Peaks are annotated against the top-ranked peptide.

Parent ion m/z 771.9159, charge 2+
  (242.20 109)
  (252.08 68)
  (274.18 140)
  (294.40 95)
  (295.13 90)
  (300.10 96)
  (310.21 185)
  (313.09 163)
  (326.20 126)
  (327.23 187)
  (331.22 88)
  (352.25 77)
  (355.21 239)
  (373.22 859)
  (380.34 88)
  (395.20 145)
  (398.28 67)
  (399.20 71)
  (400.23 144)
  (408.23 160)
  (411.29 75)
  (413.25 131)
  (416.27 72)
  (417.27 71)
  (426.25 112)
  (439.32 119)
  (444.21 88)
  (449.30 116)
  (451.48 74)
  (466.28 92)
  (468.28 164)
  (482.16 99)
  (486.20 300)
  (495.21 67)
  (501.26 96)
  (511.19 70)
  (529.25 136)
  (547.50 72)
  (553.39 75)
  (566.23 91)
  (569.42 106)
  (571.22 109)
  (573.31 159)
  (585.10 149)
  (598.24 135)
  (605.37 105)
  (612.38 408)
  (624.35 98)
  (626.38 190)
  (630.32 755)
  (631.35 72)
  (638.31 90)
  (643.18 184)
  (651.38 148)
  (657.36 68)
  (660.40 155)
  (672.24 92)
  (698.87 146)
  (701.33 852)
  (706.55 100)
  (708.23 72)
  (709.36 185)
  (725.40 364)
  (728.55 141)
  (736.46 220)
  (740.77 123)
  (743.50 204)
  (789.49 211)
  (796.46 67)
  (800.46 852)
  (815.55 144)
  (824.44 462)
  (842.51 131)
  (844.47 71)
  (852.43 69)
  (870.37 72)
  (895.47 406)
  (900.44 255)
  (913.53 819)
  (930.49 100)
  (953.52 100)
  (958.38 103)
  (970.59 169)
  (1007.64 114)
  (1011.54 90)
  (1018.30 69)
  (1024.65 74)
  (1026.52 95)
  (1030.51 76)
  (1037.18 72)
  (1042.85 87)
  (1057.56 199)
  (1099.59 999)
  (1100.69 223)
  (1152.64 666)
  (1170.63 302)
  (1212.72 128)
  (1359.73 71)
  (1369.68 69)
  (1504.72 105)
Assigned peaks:
y10: 1099.59
y3: 373.22
y7: 701.33
y8: 800.46
y9: 913.53
y6 or b5: 630.32
b11-18: 1152.64
b7-18: 824.44
b5-18 or y6-18: 612.38
b8-18: 895.47
b6-18: 725.40
b11: 1170.63
y4: 486.20
y3-18: 355.21
y10 13C: 1100.69
b6: 743.50
b10: 1057.56
b9: 970.59
y4-18: 468.28
b3-18: 313.09
y5: 573.31
b7: 842.51
y11: 1212.72
b4-18: 426.25
b9-17: 953.52
b3: 331.22
b4: 444.21
a4: 416.27
Call: ENSIWIVAGSIPEK
Reliability: 0.99
PTMs: none
Chemical formula: C70H111N17O22
Calculated monoisotopic mass: 1541.8090 Da
Precursor mass error: +5.4 ppm
Intensity explained: 56%
Observed mass: 1541.817 Da

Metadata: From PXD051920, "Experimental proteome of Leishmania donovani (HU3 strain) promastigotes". The sample was taken from Leishmania donovani. The sample: strain: HU3; material: promastigote cells; time: mid-logarithmic growth phase; medium: RPMI with 10% fetal bovine serum and hemin. Protease used: trypsin. Acquisition was done on LTQ Orbitrap Velos. Fragment m/z values are accurate only to about 0.5.